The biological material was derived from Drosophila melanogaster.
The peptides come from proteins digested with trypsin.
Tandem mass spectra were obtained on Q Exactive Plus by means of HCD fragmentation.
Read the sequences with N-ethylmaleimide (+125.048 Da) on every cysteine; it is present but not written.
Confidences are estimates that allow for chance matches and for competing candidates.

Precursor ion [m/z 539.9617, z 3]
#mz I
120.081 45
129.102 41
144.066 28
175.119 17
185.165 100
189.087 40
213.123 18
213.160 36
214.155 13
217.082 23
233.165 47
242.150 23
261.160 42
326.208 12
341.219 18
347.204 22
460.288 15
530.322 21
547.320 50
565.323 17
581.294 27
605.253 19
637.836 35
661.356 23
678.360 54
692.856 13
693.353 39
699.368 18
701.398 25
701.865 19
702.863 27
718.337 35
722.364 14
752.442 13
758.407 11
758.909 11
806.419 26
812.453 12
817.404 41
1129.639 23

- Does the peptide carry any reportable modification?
  No modifications to list.

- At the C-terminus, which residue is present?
  R (arginine).

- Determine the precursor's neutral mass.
  1616.863 Da. Working: subtract the proton mass 1.00728 from the m/z, then multiply by 3.

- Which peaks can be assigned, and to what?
  175.119 (y1 +R); 347.204 (y3 +AT); 460.288 (y4 +L); 547.320 (y5 +S); 678.360 (y6 +M); 806.419 (y7 +Q); 1129.639 (y10 +PLI); 565.323 (y10++); 701.398 (y13++ +SGK); 217.082 (b2 +DT); 699.368 (b7); 812.453 (b8 +I); 189.087 (a2)

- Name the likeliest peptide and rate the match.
  DTSGKPLIQMSLATR, confident, 99%

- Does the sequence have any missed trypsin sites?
  No missed sites.